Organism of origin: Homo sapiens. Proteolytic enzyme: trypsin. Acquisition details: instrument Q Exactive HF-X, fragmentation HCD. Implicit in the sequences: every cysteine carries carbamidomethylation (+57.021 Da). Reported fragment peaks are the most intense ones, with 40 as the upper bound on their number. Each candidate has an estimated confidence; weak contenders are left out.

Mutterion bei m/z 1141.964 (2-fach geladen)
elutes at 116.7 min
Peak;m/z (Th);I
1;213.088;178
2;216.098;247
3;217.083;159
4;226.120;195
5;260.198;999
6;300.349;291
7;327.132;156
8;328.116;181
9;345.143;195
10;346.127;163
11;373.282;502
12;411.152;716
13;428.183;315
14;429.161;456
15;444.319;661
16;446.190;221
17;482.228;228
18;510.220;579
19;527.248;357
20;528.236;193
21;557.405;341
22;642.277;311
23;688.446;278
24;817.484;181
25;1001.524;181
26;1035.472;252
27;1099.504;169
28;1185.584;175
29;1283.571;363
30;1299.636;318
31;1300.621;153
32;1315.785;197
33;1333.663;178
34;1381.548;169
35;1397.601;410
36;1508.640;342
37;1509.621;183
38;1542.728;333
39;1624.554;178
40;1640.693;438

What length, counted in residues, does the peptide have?
The peptide is 19 residues long.

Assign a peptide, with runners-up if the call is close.
QSETVDQNS[Phospho]DS[Phospho]DEMLAILK - 0.99

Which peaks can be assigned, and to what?
216.098,b2
217.083,internal SE
260.198,y2
327.132,b3-18
328.116,b3-17
345.143,b3
373.282,y3
428.183,b4-18
429.161,b4-17
444.319,y4
446.190,b4
527.248,b5-18
528.236,b5-17
557.405,y5
642.277,b6-18
688.446,y6
817.484,y7
1001.524,y9-98
1099.504,y9
1283.571,y11-98
1381.548,y11
1397.601,y12-98
1640.693,y14-98